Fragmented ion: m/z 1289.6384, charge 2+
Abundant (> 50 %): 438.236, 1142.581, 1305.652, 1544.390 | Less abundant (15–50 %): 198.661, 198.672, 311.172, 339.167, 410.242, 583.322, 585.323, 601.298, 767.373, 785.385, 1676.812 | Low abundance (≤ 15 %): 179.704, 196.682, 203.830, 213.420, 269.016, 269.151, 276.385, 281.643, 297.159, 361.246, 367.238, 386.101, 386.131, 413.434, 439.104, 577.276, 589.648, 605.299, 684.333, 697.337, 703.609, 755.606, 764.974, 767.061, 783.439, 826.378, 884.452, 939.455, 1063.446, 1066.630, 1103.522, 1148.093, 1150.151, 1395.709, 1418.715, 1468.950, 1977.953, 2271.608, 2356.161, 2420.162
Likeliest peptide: (pyro)-QNIVYTTVEEIYPFDSLHELGK - 0.90
Theoretical neutral mass: 2577.2639 Da
Precursor error: -0.6 ppm
Matched intensity: 56%
Cleavages seen: 9 of 21
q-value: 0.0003
Protein: Cytidine deaminase (cdd, A0A0B7GU27)
Protein positions: 115-136
Order not fixed by the main ion series: Q1-I3, T6-V8, P13-D15, S16-L17, H18-K22
Assigned peaks: 311.172 = a3 | 339.167 = b3 | 410.242 = a4 | 438.236 = b4 | 583.322 = y5 | 601.298 = b5 | 684.333 = b6-H2O | 783.439 = y7 | 785.385 = b7-H2O | 884.452 = b8-H2O | 1142.581 = y10 | 1305.652 = y11 | 1418.715 = y12 | 1676.812 = y14 | 1977.953 = y17

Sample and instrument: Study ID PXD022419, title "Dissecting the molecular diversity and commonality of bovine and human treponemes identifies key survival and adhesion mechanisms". Recorded for this sample: organism: Treponema phagedenis; material: cell pellet. Digestion was done with trypsin. Tandem mass spectra were obtained on Q Exactive.